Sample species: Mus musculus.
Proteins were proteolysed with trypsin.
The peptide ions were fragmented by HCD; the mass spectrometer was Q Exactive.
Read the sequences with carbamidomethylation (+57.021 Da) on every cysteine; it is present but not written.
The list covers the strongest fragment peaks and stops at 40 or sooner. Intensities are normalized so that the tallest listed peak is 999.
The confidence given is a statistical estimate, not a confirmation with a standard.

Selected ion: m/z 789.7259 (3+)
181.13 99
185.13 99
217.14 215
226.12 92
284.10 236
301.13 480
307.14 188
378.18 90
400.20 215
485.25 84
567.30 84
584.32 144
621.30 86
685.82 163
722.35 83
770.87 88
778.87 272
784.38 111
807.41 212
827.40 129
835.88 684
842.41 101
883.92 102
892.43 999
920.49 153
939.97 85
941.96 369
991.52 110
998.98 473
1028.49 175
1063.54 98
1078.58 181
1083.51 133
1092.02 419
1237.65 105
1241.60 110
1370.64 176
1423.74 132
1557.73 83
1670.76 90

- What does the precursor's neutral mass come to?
  Neutral mass: 2366.156 Da; formula: (m/z − 1.00728) × 3.

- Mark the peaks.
  307.14: y2 +CK, 378.18: y3 +A, 1028.49: y8, 1241.60: y10 +NV, 621.30: y10++, 1370.64: y11 +E, 685.82: y11++, 778.87: y12++ +W, 1670.76: y13 +N, 835.88: y13++, 892.43: y14++ +I, 941.96: y15++ +V, 998.98: y16++ +N, 1092.02: y17++ +W, 185.13: b2 +AI, 485.25: b4 +WN, 584.32: b5 +V, 883.92: y14-NH3++, 1083.51: y17-NH3++, 567.30: b5-NH3, 301.13: internal-WN, 400.20: internal-WNV

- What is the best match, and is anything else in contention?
  AIWNVINWENVTERYTACK [firm]

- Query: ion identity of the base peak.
  m/z 892.43 corresponds to y14++, i.e. the last 14 residues (INWENVTERYTACK), charge 2+.

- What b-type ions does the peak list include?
  b2, b4 and b5.